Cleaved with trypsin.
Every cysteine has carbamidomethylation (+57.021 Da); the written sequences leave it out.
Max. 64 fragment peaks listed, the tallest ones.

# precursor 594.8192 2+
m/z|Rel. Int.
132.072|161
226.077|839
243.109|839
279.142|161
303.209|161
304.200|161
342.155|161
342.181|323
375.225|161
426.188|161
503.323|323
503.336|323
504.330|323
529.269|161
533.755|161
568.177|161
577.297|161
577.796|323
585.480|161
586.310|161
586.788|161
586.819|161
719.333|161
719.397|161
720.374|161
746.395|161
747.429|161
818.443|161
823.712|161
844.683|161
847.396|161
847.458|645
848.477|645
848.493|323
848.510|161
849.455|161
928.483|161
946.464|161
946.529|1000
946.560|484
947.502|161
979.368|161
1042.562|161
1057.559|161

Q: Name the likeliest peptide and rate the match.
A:
1. NQVTQDSLRK (99%)

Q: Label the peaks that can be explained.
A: y2 (303.209), y4 (503.336), y6 (746.395), y7 (847.458), y8 (946.529), b2 (243.109), b3 (342.181), b9 (1042.562), y9-NH3 (1057.559), y9-NH3^2 (529.269), b2-NH3 (226.077), b4-NH3 (426.188), precursor-NH3^2 (586.310), precursor-NH3^2 isotope (586.819)